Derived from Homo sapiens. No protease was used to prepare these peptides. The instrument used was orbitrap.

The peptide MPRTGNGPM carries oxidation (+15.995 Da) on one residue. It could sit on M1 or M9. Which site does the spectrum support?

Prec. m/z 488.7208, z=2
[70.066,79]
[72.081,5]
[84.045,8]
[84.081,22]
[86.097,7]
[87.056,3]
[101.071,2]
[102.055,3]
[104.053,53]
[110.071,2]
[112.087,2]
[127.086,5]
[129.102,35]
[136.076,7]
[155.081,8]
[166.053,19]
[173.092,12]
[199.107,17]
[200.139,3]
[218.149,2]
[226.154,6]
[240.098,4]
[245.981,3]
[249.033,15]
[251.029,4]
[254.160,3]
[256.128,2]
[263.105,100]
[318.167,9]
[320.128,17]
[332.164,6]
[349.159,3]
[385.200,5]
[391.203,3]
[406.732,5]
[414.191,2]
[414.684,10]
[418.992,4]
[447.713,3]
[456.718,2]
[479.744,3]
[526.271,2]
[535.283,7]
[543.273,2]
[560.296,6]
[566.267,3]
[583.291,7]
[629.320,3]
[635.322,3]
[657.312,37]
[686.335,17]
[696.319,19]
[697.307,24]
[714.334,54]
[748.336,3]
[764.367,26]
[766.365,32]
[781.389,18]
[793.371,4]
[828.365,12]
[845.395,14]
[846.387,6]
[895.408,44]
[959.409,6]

Modified at M9: MPRTGNGPM[Oxidation]. A modification at M9 accounts for y1 at 166.053, y2 at 263.105 and b6 at 657.312, whereas one at M1 does not.

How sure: confident, 99%
Matched peaks:
ion	m/z
immonium P	70.07
immonium N	87.06
y1-64	102.06
immonium M	104.05
immonium R-17	112.09
int. GP-28	127.09
int. GP	155.08
y1	166.05
y2-64	199.11
int. PR	254.16
y3-64	256.13
y2	263.11
y3	320.13
b7-17^2+	349.16
b3	385.20
y8-18^2+	414.19
y8-17^2+	414.68
precursor-64^2+	456.72
int. PRTGN	526.27
b5	543.27
int. PRTGNG	583.29
a6	629.32
b6	657.31
a7	686.34
b7-18	696.32
b7-17	697.31
b7	714.33
y7	748.34
y8-64	781.39
b8-18	793.37
y8-17	828.37
y8	845.40